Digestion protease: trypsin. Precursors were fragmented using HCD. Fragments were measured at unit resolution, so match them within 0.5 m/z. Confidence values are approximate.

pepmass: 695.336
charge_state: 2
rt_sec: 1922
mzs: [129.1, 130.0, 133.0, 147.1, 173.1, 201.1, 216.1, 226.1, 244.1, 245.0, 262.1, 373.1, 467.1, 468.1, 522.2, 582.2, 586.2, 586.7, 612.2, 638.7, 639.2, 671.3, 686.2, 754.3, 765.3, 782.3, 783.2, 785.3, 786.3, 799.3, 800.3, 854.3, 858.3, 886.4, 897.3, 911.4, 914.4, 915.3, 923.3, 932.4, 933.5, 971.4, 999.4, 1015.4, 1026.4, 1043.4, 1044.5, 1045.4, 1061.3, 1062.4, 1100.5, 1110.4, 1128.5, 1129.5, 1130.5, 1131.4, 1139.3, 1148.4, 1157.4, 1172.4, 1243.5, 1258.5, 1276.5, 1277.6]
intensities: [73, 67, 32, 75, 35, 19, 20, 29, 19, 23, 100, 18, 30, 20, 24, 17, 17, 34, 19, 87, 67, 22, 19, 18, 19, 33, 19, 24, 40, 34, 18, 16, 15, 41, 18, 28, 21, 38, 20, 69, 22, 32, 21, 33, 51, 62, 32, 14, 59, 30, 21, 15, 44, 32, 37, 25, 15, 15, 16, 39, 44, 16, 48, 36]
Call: LSQEFH(cam)SLEDK 90%
PTMs: carbamidomethylation on H6
Elemental formula: C60H92N16O22
Calculated monoisotopic mass: 1388.6572 Da
Bond coverage: 10 of 10
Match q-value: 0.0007
Order not fixed by the main ion series: none
Peak identities:
mz,ion
129.1,y_1-H2O
147.1,y_1
173.1,a_2
201.1,b_2
244.1,y_2-H2O
245.0,y_2-NH3
262.1,y_2
373.1,y_3-H2O
522.2,y_8-H2O 2+
586.2,y_9-H2O 2+
638.7,y_10 2+
686.2,precursor-H2O 2+
782.3,b_6-NH3
783.2,b_6-NH3 isotope
785.3,y_6
799.3,b_6
800.3,b_6 isotope
858.3,a_7
886.4,b_7
914.4,y_7-H2O
932.4,y_7
933.5,y_7 isotope
999.4,b_8
1061.3,y_8
1062.4,y_8 isotope
1110.4,b_9-H2O
1128.5,b_9
1129.5,b_9 isotope
1243.5,b_10
1258.5,y_10-H2O
1276.5,y_10
1277.6,y_10 isotope